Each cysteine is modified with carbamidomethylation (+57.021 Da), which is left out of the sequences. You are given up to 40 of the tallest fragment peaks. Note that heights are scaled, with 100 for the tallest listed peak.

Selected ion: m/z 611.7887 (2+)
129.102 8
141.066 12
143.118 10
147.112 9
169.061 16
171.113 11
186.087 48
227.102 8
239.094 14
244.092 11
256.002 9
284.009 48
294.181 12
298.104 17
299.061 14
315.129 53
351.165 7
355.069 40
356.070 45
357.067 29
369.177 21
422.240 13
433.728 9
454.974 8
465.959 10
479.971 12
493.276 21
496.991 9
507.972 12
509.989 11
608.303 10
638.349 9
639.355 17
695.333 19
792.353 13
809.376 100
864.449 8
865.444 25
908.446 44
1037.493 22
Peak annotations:
- y1, 147.112
- y2, 294.181
- y4, 422.240
- y5, 493.276
- y6, 608.303
- y7, 695.333
- y8, 809.376
- y9, 908.446
- y10, 1037.493
- b2, 186.087
- b3, 315.129
- y1-H2O, 129.102
- y8-NH3, 792.353
- b2-NH3, 169.061
- b3-NH3, 298.104
- internal NE, 244.092
ID: ANEVNSDAGAFK - very high, 99%
Chemical formula: C51H79N15O20
Calculated mass: 1221.5626 Da
Bonds covered: 9 of 11
Organism: Homo sapiens
Precursor neutral mass: 1221.563 Da
Residues the ladder does not order: A1-N2, G9-A10

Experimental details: The sample material stems from Homo sapiens. Fragmentation: HCD.